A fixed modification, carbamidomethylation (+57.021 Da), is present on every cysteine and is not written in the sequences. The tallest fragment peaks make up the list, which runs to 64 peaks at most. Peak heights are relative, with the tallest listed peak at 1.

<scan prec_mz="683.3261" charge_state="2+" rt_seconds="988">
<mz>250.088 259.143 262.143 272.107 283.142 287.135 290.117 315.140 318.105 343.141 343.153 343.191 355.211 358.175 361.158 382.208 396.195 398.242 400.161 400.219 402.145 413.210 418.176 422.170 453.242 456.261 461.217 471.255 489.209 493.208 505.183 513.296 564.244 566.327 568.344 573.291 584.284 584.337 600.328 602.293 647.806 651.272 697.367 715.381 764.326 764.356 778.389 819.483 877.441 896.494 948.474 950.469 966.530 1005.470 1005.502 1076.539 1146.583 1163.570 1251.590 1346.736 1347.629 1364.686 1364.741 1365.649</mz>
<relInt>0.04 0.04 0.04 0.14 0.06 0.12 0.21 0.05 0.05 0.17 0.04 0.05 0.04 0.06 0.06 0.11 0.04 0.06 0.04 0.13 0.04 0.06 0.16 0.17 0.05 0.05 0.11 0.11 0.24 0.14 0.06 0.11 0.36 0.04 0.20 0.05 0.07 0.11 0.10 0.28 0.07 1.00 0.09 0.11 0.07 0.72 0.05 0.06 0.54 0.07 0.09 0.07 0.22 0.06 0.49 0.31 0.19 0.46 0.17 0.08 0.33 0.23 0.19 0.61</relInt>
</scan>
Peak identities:
y2+ +DK 262.143
y3+ +C 422.170
y4+ +A 493.208
y5+ +A 564.244
y6+ +S 651.272
y7+ +I 764.356
y8+ +L 877.441
y9+ +A 948.474
y10+ +G 1005.502
y11+ +A 1076.539
y12+ +S 1163.570
y13++ +M 647.806
b3+ +AMS 290.117
b4+ +A 361.158
b5+ +G 418.176
b6+ +A 489.209
b7+ +L 602.293
b8+ +I 715.381
y12-H2O++ 573.291
b3-H2O+ 272.107
b4-H2O+ 343.141
b5-H2O+ 400.161
b7-H2O+ 584.284
b8-H2O+ 697.367
a6+ 461.217
precursor+ 1365.649
internal SAGA 287.135
Leading candidate: AMSAGALISAACDK (99%)
Modified residues: only the fixed ones
Molecular formula: C55H96N16O20S2
Theoretical neutral mass: 1364.6428 Da
From protein: NfeD-like C-terminal domain-containing protein (Amuc_1624, B2UM00)
Species: Akkermansia muciniphila
Measured neutral mass: 1364.638 Da

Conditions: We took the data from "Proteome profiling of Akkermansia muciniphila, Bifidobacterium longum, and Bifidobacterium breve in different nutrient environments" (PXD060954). The sample derives from Akkermansia muciniphila ATCC BAA-835. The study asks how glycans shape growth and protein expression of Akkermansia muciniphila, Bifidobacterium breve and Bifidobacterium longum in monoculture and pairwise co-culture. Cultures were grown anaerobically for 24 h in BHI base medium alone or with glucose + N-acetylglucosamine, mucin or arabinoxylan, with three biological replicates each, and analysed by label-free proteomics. Experimental condition: strain: ATCC BAA-835; treatment: monoculture; medium: BHI base medium; material: cell pellet; time: 24 h. Cleavage enzyme: trypsin. Spectra from timsTOF Pro.